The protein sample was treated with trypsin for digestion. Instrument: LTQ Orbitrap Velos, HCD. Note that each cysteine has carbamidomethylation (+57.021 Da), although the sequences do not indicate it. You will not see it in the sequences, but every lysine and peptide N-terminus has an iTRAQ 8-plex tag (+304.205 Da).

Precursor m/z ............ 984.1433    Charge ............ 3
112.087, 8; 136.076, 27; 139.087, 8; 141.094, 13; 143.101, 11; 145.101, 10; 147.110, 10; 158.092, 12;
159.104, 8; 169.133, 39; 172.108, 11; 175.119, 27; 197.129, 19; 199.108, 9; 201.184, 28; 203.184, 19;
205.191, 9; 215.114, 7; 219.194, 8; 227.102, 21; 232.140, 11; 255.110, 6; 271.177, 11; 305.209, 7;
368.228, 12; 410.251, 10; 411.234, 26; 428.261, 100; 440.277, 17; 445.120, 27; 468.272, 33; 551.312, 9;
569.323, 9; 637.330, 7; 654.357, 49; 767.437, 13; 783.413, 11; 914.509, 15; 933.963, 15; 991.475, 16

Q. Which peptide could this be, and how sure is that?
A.
1. YTVDADDRSGEYSCIFLPEPVGR: 99%

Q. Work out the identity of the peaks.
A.
y1	175.119
y2	232.140
y4	428.261
y6	654.357
y7	767.437
y8	914.509
y16²⁺	933.963
y17²⁺	991.475
b1	468.272
b2	569.323
b4	783.413
y1-NH3	158.092
y2-NH3	215.114
y4-H2O	410.251
y4-NH3	411.234
y6-NH3	637.330
b2-H2O	551.312
a1	440.277
PV-CO internal	169.133
PV internal	197.129
PE-CO internal	199.108
PE internal	227.102
immonium R-NH3	112.087
immonium Y	136.076
whole tag	305.209